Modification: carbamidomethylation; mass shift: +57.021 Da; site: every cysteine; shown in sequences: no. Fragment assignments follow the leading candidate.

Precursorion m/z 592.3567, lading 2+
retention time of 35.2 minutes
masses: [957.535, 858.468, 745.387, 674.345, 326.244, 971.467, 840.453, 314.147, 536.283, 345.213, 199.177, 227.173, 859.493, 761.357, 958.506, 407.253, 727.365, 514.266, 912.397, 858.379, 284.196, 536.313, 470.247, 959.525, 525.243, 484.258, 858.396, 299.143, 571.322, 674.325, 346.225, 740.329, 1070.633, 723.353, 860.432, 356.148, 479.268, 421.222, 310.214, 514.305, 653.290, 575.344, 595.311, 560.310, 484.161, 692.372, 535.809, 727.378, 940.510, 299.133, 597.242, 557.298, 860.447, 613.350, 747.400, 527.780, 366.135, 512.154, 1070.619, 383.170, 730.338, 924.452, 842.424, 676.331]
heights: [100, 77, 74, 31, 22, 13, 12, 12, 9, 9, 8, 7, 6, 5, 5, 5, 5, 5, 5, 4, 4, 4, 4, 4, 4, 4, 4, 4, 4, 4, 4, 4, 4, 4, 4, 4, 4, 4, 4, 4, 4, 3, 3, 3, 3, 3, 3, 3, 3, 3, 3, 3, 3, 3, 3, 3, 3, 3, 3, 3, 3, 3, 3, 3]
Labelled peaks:
199.18	a2
227.17	b2
284.20	int VLA
326.24	b3
345.21	y3
421.22	y8-17^2
479.27	y9^2
535.81	y10^2
560.31	y5
674.35	y6
727.38	y7-18
745.39	y7
840.45	y8-18
858.47	y8
940.51	y9-17
957.54	y9
1070.62	y10
Call: LLVLANNTPTK
Est. probability: 0.99
Molecular formula: C53H94N14O16 | Theoretical neutral mass: 1182.6972 Da | Error: +1.4 ppm | Explained intensity: 65% | Backbone bonds with an ion: 7 of 10 | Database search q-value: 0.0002 | Source protein: 50S ribosomal protein L30e (NEF87_001571, A0ABY6HRV4) | Position in protein: 55-65 | Observed mass: 1182.699 Da | Residues whose order the peaks leave open: N7-T8, P9-K11

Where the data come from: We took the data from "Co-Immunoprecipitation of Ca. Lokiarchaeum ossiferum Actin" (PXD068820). Sampled organism(s): Candidatus Lokiarchaeum ossiferum. The protein sample was treated with trypsin for digestion. The instrument used was timsTOF HT.